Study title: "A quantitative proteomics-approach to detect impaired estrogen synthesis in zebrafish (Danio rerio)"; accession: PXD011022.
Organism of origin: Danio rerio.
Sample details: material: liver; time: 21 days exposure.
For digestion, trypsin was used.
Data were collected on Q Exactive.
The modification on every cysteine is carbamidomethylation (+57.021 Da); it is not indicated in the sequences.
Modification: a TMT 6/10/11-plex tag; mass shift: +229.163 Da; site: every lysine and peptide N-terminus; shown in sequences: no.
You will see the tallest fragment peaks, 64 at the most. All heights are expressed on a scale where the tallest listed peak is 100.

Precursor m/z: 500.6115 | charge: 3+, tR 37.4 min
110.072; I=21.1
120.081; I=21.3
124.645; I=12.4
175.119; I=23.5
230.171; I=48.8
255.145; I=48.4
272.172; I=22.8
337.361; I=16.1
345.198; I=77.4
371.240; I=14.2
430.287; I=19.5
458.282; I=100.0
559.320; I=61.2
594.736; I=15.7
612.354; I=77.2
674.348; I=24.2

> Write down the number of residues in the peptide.
It has 12 residues.

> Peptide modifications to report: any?
Modifications to report: none.

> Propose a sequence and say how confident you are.
DIPGLTDSTVPR, 99%

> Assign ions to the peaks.
175.119 y1 | 230.171 cleaved tag | 255.145 y2-NH3 | 272.172 y2 | 345.198 b1 | 371.240 y3 | 430.287 a2 | 458.282 b2 | 559.320 y5 | 612.354 b4 | 674.348 y6

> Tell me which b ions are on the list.
b1, b2 and b4.

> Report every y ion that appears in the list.
y1, y2, y3, y5 and y6.